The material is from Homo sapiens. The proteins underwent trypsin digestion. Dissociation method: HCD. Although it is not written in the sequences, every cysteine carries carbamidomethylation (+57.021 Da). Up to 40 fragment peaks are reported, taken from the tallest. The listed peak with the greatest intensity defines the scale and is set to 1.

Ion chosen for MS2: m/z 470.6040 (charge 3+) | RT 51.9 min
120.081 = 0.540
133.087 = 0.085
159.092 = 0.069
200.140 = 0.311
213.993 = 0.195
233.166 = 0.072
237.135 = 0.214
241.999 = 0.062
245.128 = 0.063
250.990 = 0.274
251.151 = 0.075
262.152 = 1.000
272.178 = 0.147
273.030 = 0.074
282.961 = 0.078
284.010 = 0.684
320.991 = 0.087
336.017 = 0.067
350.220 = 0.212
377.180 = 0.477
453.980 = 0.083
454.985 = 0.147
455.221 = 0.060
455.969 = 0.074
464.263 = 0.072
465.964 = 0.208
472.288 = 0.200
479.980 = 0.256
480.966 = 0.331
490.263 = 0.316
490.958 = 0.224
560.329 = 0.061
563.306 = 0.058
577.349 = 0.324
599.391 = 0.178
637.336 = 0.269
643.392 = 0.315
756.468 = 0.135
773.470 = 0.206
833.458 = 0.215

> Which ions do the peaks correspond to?
y2	262.152
y3	377.180
y4	490.263
y5	637.336
y7	833.458
b4	464.263
b5	577.349
b7	773.470
y2-NH3	245.128
a2	200.140
int. VH	237.135
int. HL	251.151
int. IVH	350.220
immonium F	120.081

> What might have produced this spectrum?
NIVHLPVFLN[+0.9840]SR
Conf.: 99%

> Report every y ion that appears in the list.
y2, y3, y4, y5 and y7.

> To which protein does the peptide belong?
Kinase D-interacting substrate of 220 kDa (KIDINS220, Q9ULH0), residues 836 to 847.